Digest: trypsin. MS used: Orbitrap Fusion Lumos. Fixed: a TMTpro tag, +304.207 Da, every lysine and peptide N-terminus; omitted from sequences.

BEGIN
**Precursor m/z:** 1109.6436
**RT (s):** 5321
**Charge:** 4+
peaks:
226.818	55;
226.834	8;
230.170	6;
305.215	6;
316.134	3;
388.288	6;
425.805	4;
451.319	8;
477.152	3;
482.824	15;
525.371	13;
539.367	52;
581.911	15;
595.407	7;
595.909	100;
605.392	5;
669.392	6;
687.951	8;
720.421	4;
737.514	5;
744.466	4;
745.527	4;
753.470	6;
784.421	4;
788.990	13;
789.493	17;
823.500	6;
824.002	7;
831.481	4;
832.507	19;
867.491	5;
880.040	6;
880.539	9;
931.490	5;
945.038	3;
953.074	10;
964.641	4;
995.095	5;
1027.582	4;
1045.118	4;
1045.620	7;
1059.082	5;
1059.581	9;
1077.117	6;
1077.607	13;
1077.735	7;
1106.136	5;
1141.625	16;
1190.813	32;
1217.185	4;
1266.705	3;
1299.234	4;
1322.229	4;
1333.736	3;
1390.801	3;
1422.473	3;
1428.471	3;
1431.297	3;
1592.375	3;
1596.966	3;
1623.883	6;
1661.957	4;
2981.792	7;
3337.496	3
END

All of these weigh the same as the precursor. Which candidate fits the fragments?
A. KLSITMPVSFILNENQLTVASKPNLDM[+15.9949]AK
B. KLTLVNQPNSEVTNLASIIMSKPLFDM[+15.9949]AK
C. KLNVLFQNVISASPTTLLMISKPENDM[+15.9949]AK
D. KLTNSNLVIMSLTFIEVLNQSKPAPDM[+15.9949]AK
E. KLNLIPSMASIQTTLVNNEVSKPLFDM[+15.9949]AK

Answer: E (KLNLIPSMASIQTTLVNNEVSKPLFDM[+15.9949]AK). In terms of matched b and y ions, the counts are 5 for A, 7 for B, 7 for C, 5 for D and 20 for E.

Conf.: 99%
Interpreted peaks: 305.215 -> intact tag, 316.134 -> int PSM, 425.805 -> b2++, 451.319 -> y1, 482.824 -> b3++, 539.367 -> b4++, 595.909 -> b5++, 605.392 -> y3-CH4SO, 669.392 -> y3, 687.951 -> b7++, 720.421 -> y4-CH4SO, 737.514 -> b1, 744.466 -> b8-H2O++, 753.470 -> b8++, 784.421 -> y4, 788.990 -> b9++, 789.493 -> b9++ 13C, 823.500 -> b10-H2O++, 824.002 -> b10-H2O++ 13C, 832.507 -> b10++, 867.491 -> y5-CH4SO, 880.040 -> b11-H2O++, 880.539 -> b11-NH3++, 931.490 -> y5, 945.038 -> y11++, 953.074 -> b12++, 964.641 -> b3, 995.095 -> b13-NH3++, 1045.118 -> b14-H2O++, 1045.620 -> b14-NH3++, 1059.082 -> y13++, 1059.581 -> y13++ 13C, 1077.735 -> b4, 1141.625 -> y7, 1190.813 -> b5, 1596.966 -> y9-CH4SO